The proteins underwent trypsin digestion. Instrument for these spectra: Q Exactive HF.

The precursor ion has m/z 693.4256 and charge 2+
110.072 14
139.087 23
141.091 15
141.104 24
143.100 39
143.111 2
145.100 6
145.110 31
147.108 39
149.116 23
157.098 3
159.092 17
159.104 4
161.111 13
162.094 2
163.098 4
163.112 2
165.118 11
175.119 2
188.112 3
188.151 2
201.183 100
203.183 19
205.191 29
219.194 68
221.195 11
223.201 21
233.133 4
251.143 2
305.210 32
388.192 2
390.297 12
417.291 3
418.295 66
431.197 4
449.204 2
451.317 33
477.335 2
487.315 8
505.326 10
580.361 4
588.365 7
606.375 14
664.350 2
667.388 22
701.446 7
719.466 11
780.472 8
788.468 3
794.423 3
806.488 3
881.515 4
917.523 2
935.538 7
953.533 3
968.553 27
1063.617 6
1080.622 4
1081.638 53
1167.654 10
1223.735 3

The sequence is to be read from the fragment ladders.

Neutral precursor mass: 1384.837 Da, from m/z 693.4256 at charge 2+.

y ions: C-terminus first, starting mass water plus a proton (19.018):
y1 451.317: +432.299 = K(+304.21)
y2 580.361: +129.044 = E
y3 667.388: +87.027 = S
y4 780.472: +113.084 = L/I
y5 881.515: +101.043 = T
y6 968.553: +87.038 = S
Last y ion to MH+: 417.29 = L/I with the terminal +304.21

The b series is read from the N-terminus and starts from a proton (1.007):
b1 418.295: +417.288 = L/I with the terminal +304.21
b2 505.326: +87.031 = S
b3 606.375: +101.049 = T
b4 719.466: +113.091 = L/I
b5 806.488: +87.022 = S
b6 935.538: +129.050 = E
Remainder from the last b ion to MH+ minus water: 432.30 = K(+304.21)

matched_peptide = (itraq8)-ISTISEK(itraq8); calculated_mass = 1384.839 Da. The masses do not tell L from I, so that choice is not read from the ladders.

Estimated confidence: fairly confident, 95%
Peak annotations: 305.210 cleaved tag, 390.297 a1, 418.295 b1, 451.317 y1, 477.335 a2, 487.315 b2-H2O, 505.326 b2, 580.361 y2, 588.365 b3-H2O, 606.375 b3, 667.388 y3, 701.446 b4-H2O, 719.466 b4, 780.472 y4, 788.468 b5-H2O, 806.488 b5, 881.515 y5, 917.523 b6-H2O, 935.538 b6, 968.553 y6